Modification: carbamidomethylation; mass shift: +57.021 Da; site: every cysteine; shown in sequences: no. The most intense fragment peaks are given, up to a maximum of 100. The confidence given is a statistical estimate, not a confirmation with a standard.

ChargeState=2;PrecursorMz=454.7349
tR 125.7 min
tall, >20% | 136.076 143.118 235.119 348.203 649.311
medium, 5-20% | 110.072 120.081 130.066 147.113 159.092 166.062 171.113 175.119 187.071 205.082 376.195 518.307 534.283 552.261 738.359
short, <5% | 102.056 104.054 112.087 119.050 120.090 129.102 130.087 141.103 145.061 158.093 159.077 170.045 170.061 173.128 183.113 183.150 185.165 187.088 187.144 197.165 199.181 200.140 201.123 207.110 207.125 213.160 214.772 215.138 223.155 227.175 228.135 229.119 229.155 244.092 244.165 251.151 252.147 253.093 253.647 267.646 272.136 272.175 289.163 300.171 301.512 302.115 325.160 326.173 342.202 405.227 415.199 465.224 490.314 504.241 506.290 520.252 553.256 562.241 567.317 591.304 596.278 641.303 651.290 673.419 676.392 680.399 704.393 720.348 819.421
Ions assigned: 205.082 = y2 +DA | 504.241 = y4 +LW | 641.303 = y5 +H | 738.359 = y6 +P | 171.113 = b2 +GL | 405.227 = b4 +PH | 518.307 = b5 +L | 704.393 = b6 +W | 819.421 = b7 +D | 187.071 = y2-18 | 720.348 = y6-18 | 143.118 = a2 | 490.314 = a5 | 676.392 = a6 | 348.203 = int(LPH) | 415.199 = int(LWD) | 534.283 = int(PHLW) | 552.261 = int(HLWD) | 649.311 = int(PHLWD) | 110.072 = imm. H | 159.092 = imm. W
Likeliest peptide: GLPHLWDA (prob. 98%)
Chemical formula: C43H61N11O11
Matched intensity: 47%
Bond coverage: 6 of 7
From protein: B-TFIID TATA-box binding protein associated factor 1 (BTAF1, A0A1D5P1T4)
Species: Gallus gallus
Neutral mass: 907.455 Da
Termini: one end was not made by the enzyme

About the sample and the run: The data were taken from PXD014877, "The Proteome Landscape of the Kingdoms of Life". Sample details: organism: Gallus gallus; fraction: high-pH fraction 7. The sample was digested using trypsin. Setup: Q Exactive, HCD.